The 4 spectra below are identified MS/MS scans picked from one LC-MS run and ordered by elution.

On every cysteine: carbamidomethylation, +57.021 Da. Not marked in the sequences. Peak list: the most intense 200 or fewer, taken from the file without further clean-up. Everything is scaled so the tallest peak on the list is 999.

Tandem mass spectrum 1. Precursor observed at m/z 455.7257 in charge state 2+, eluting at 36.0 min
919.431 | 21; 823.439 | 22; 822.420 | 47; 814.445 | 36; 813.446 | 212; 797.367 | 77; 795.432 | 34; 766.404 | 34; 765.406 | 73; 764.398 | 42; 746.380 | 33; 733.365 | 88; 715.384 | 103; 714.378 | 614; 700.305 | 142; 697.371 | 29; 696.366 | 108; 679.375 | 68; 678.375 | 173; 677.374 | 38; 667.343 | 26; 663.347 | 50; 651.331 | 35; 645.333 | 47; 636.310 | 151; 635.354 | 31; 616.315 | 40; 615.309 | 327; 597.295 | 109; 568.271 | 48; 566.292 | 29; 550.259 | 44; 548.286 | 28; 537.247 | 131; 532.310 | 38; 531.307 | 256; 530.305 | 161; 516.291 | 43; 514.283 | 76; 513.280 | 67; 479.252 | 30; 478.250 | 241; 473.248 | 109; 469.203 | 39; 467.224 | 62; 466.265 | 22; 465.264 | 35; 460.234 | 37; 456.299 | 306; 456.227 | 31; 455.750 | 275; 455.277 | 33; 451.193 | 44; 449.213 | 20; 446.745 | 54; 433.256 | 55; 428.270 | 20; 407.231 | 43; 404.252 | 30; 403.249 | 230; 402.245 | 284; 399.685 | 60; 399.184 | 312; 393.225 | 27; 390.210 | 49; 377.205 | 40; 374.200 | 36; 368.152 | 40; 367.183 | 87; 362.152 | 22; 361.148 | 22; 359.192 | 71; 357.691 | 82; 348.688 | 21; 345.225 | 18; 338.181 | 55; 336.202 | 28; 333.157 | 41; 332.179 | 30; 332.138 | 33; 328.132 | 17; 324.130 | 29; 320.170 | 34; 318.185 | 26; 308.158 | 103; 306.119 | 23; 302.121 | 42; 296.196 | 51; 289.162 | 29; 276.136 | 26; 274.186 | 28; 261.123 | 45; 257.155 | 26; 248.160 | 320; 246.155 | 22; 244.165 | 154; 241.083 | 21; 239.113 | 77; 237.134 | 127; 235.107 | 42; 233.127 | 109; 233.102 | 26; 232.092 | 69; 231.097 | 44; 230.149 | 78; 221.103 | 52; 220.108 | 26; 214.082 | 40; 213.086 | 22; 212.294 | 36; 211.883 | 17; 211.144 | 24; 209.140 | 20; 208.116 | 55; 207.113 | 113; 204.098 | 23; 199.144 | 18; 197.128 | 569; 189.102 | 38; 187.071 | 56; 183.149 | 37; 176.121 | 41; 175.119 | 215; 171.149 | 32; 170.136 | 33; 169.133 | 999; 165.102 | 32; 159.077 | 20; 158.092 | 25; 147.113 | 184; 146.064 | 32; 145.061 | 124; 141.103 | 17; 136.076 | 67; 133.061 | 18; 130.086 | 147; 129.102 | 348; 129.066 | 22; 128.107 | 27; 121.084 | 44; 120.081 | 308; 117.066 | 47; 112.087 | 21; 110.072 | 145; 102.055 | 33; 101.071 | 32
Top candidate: IPYM(+15.99)TGGR
Confidence: 90%
Assignments:
m/z 112.087: R-NH3 immonium
m/z 136.076: Y immonium
m/z 158.092: y1-NH3
m/z 175.119: y1
m/z 176.121: y1+i
m/z 183.149: a2
m/z 211.144: b2
m/z 289.162: y3
m/z 367.183: y7-CH4SO²⁺
m/z 374.200: b3
m/z 390.210: y4
m/z 399.184: y7²⁺
m/z 399.685: y7²⁺+i
m/z 473.248: y5-CH4SO
m/z 537.247: y5
m/z 636.310: y6-CH4SO
m/z 700.305: y6
m/z 733.365: y7-CH4SO
m/z 797.367: y7
Likely interfering peptide: SGSFQGAVR/2 at m/z 454.73, with b2 145.061, b3 232.092, y2 274.186, y3 345.225, y4 402.245, y5 530.305, y6 677.374

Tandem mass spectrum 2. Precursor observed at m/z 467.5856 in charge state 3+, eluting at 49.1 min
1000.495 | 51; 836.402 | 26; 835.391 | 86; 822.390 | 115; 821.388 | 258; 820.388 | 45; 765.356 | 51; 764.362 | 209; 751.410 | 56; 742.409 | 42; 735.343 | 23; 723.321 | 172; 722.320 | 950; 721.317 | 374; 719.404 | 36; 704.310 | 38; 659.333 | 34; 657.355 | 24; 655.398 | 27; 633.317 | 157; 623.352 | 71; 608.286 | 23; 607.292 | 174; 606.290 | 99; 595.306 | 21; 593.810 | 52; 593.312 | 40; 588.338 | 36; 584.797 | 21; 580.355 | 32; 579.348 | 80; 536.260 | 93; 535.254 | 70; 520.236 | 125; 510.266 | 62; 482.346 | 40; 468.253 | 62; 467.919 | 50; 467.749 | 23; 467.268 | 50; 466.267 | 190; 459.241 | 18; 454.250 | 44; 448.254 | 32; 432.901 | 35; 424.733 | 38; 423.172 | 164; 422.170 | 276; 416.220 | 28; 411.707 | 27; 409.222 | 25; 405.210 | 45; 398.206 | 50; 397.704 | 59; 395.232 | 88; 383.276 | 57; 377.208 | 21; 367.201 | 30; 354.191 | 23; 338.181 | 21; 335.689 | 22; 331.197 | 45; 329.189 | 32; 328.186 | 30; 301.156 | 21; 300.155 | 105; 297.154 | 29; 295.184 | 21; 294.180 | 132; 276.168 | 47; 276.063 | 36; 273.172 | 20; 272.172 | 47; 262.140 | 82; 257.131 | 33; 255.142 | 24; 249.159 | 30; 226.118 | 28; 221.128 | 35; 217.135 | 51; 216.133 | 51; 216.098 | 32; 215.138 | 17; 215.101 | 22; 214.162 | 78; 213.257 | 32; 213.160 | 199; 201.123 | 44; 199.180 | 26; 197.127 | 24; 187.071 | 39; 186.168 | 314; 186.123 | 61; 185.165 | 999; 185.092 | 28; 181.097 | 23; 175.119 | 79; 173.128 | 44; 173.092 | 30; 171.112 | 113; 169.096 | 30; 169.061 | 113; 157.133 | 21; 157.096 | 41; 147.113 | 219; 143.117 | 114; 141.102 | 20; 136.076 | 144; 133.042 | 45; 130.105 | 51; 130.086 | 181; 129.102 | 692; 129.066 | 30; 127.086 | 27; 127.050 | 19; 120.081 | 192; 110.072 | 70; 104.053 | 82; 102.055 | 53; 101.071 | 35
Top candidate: SKGKEEYIATFK
Confidence: 99%
Assignments:
m/z 102.055: E immonium
m/z 120.081: F immonium
m/z 129.102: y1-H2O
m/z 130.086: y1-NH3
m/z 130.105: y1-H2O+i
m/z 136.076: Y immonium
m/z 147.113: y1
m/z 216.133: b2
m/z 255.142: b3-H2O
m/z 276.168: y2-H2O
m/z 294.180: y2
m/z 295.184: y2+i
m/z 395.232: y3
m/z 411.707: b7²⁺
m/z 448.254: y4-H2O
m/z 459.241: b8-H2O²⁺
m/z 579.348: y5
m/z 580.355: y5+i
m/z 584.797: y10-NH3²⁺
m/z 593.312: y10²⁺
m/z 593.810: y10²⁺+i
m/z 657.355: y11²⁺
m/z 659.333: b6
m/z 742.409: y6
m/z 1000.495: y8
Likely interfering peptide: VAMIDETR/2 at m/z 467.74, with b2 171.112, y1 175.119, y3 405.210, y4 520.236, y5 633.317, y6 764.362, y7 835.391

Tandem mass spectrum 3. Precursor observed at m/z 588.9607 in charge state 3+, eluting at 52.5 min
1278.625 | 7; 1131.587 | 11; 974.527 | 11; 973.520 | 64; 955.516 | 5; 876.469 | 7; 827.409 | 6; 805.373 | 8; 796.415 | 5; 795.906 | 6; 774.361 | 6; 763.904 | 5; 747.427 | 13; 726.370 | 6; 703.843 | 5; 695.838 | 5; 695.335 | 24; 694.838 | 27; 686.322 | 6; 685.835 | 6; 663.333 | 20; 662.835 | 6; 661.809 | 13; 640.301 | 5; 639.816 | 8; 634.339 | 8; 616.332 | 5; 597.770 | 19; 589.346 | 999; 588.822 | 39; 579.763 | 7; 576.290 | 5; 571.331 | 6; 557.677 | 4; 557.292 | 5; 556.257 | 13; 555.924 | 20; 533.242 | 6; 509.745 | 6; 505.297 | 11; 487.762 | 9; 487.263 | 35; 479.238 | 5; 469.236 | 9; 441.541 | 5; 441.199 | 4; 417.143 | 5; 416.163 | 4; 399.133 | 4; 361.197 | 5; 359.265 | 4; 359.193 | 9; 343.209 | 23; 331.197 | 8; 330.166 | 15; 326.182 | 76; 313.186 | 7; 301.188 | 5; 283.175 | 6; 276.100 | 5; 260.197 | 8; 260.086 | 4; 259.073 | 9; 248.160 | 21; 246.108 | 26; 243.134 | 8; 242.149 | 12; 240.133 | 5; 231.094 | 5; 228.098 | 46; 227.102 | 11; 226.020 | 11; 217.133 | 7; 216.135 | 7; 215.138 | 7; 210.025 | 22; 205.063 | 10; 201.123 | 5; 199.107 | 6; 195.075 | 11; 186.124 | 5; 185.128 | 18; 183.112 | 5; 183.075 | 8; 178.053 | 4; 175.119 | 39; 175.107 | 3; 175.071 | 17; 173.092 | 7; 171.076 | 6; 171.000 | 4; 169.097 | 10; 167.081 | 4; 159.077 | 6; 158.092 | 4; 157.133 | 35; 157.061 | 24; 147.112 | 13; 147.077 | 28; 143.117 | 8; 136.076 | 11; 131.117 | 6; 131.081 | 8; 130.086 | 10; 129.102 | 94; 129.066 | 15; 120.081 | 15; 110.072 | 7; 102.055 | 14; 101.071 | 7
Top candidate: SSAIQM(+15.99)GTPELEKETK
Confidence: 99%
Assignments:
m/z 101.071: Q immonium
m/z 102.055: E immonium
m/z 129.102: y1-H2O
m/z 130.086: y1-NH3
m/z 147.077: a2
m/z 147.112: y1
m/z 157.061: b2-H2O
m/z 175.071: b2
m/z 228.098: b3-H2O
m/z 246.108: b3
m/z 248.160: y2
m/z 313.186: int AIQ
m/z 331.197: a4
m/z 359.193: b4
m/z 469.236: b5-H2O
m/z 487.263: y8²⁺
m/z 487.762: y8²⁺+i
m/z 505.297: y4
m/z 557.292: y10-H2O²⁺
m/z 616.332: y5-H2O
m/z 634.339: y5
m/z 639.816: y11²⁺
m/z 685.835: b13-H2O²⁺
m/z 686.322: b13-NH3²⁺
m/z 694.838: b13²⁺
m/z 695.335: b13²⁺+i
m/z 695.838: b13²⁺+2i
m/z 703.843: y12²⁺
m/z 726.370: int PELEKE
m/z 747.427: y6
m/z 763.904: y14-CH4SO²⁺
m/z 795.906: y14²⁺
m/z 876.469: y7
m/z 955.516: y8-H2O
m/z 973.520: y8
m/z 974.527: y8+i
m/z 1131.587: y10
m/z 1278.625: y11

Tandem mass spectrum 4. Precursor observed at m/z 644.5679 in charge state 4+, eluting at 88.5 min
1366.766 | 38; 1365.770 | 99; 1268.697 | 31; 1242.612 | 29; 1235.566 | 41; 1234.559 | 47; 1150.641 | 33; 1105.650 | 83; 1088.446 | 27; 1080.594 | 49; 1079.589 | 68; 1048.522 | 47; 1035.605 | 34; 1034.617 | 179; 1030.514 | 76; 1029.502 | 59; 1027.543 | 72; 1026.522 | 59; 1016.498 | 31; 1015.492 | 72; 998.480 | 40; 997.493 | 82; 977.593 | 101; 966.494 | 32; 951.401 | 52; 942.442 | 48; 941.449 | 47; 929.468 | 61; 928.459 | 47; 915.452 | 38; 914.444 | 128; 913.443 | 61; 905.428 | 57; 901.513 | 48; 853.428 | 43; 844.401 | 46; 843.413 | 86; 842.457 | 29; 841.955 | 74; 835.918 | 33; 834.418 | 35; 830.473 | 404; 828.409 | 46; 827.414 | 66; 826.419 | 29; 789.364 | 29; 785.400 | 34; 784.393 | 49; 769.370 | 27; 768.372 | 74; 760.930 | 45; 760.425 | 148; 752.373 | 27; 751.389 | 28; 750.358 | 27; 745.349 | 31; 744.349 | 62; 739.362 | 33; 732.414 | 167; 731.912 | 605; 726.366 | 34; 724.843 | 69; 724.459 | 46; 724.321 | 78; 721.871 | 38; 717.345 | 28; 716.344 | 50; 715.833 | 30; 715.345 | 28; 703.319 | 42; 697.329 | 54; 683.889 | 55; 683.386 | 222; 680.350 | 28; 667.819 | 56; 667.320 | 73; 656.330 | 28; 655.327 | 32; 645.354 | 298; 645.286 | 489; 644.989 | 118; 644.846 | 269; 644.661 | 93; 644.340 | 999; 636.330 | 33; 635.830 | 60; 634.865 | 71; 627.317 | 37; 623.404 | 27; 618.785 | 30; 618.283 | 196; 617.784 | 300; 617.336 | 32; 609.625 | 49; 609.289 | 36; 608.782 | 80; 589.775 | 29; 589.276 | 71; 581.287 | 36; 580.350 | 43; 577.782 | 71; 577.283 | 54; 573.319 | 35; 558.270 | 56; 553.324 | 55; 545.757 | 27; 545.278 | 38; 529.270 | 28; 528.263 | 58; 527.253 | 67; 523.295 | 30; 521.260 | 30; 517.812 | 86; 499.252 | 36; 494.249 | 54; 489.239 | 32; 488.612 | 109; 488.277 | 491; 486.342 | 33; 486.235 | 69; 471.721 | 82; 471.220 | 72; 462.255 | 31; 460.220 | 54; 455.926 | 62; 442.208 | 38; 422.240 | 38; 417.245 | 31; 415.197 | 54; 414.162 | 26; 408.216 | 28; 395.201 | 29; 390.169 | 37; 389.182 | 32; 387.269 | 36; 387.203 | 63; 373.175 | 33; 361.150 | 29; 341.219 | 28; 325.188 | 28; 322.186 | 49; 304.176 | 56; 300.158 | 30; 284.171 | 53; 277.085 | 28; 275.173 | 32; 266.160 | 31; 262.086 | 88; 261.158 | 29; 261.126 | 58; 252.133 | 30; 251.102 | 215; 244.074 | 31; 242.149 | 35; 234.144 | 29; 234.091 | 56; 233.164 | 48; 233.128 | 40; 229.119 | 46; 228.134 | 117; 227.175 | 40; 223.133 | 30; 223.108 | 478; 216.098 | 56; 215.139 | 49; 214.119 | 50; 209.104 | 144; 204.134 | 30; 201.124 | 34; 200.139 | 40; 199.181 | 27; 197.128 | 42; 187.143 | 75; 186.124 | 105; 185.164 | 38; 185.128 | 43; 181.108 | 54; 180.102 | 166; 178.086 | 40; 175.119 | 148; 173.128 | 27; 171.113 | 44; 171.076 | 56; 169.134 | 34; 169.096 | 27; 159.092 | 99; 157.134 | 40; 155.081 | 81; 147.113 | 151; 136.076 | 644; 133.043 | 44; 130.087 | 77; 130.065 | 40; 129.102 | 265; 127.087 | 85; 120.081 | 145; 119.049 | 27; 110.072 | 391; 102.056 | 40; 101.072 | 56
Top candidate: YSAVHWVATLNVGSGGAHASYYHK
Confidence: 99%
Assignments:
m/z 110.072: H immonium
m/z 129.102: y1-H2O
m/z 130.087: y1-NH3
m/z 136.076: Y immonium
m/z 147.113: y1
m/z 159.092: W immonium
m/z 223.108: a2
m/z 251.102: b2
m/z 266.160: y2-H2O
m/z 284.171: y2
m/z 395.201: int SAVH
m/z 494.249: int AVHW
m/z 499.252: b9-H2O²⁺
m/z 545.757: y10²⁺
m/z 558.270: b5
m/z 589.276: y11²⁺
m/z 589.775: y11²⁺+i
m/z 608.782: y12-H2O²⁺
m/z 609.289: y12-H2O²⁺+i
m/z 617.784: y12²⁺
m/z 618.283: y12²⁺+i
m/z 618.785: y12²⁺+2i
m/z 667.320: y13²⁺
m/z 667.819: y13²⁺+i
m/z 697.329: y5
m/z 715.345: y14-H2O²⁺
m/z 715.833: y14-NH3²⁺
m/z 744.349: b6
m/z 745.349: b6+i
m/z 750.358: y6-H2O
m/z 768.372: y6
m/z 769.370: y6+i
m/z 827.414: b17-NH3²⁺
m/z 835.918: b17²⁺
m/z 843.413: b7
m/z 905.428: y7
m/z 914.444: b8
m/z 915.452: b8+i
m/z 997.493: b9-H2O
m/z 1015.492: b9
m/z 1016.498: b9+i
m/z 1234.559: y12
m/z 1235.566: y12+i
m/z 1242.612: b11

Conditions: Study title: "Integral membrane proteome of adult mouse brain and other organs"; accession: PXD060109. Origin (species): Mus musculus. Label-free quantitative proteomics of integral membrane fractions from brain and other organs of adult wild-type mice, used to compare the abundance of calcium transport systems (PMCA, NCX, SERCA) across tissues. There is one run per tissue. The sample: genotype: wild type; material: forebrain; extract: integral membrane fraction (carbonate-extracted); time: adult. The proteins were cleaved with trypsin.